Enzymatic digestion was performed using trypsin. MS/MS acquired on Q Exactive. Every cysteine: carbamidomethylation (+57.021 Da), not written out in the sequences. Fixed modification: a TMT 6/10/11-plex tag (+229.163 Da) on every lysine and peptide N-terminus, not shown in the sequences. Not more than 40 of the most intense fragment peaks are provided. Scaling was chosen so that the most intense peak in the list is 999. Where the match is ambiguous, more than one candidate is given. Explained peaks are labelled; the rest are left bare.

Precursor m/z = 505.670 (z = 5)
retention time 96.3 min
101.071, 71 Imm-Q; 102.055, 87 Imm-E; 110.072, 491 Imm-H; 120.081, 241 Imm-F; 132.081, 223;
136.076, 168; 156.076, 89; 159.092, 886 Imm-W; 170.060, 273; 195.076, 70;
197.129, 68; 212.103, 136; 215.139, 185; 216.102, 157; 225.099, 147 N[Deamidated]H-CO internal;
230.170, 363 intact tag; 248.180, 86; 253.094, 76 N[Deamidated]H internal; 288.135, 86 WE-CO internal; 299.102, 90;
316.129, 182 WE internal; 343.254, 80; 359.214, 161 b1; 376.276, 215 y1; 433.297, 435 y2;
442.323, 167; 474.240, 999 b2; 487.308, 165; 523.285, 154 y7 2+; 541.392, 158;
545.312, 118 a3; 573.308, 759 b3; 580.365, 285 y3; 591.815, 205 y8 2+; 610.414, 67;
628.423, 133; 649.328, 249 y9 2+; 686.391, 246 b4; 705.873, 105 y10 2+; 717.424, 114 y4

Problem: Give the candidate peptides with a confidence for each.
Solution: EDVIWELLN[Deamidated]HAQEHFGK (0.98)

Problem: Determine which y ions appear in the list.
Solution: y1, y2, y3, y4, y7, y8, y9 and y10.